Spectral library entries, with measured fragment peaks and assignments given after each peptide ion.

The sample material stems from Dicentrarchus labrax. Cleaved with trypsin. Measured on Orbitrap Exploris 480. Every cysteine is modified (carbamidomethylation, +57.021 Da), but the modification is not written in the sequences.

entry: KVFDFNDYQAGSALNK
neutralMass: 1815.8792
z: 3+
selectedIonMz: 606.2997
mz_array: [120.081,129.102,130.086,136.076,147.113,159.092,173.128,198.088,226.119,228.171,231.150,244.166,251.102,261.156,374.239,375.240,380.158,385.711,445.277,490.267,532.313,570.985,571.648,589.331,637.335,639.234,644.363,646.304,660.368,752.404,755.357,770.421,771.400,772.414,788.427,826.400,849.407,866.404,939.469,1029.473]
intensity_array: [23,45,5,100,10,4,4,4,6,4,4,11,5,15,5,6,4,4,4,8,4,5,4,22,6,4,5,9,35,5,4,4,16,7,9,4,4,41,3,8]
ann: ["imm. F","y1-H2O","y1-NH3","imm. Y","y1",null,null,null,null,"b2",null,null,null,"y2","y3","b3",null,"y8-H2O++","y4","b4","y5",null,null,"y6","b5",null,null,null,"y7",null,null,"y8-H2O","y8-NH3",null,"y8",null,null,"b7",null,"b8"]
Match confidence: 99%

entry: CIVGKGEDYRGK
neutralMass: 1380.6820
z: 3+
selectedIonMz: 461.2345
mz_array: [129.102,130.087,133.043,136.076,147.113,157.061,161.038,167.082,175.119,185.057,186.124,201.103,202.082,229.101,244.168,246.127,262.155,274.122,327.662,359.029,360.669,412.701,421.217,429.088,451.729,453.215,455.561,476.747,487.252,505.257,523.302,533.242,551.245,554.792,600.335,623.283,638.325,664.331,720.334,824.392]
intensity_array: [81,8,17,9,19,9,9,13,12,10,21,9,16,15,7,100,14,13,21,21,72,10,36,15,7,35,17,13,7,49,11,10,15,67,13,21,10,17,24,46]
ann: ["y1-H2O","y1-NH3","a1","imm. Y","y1",null,null,null,null,null,"y2-H2O",null,null,null,null,"a2","y4++","b2",null,null,null,"y7++",null,null,null,null,"prec-NH3+++","y8++",null,"y9++","y4",null,null,"y10++",null,null,"y5",null,null,"y7"]
Match confidence: 99%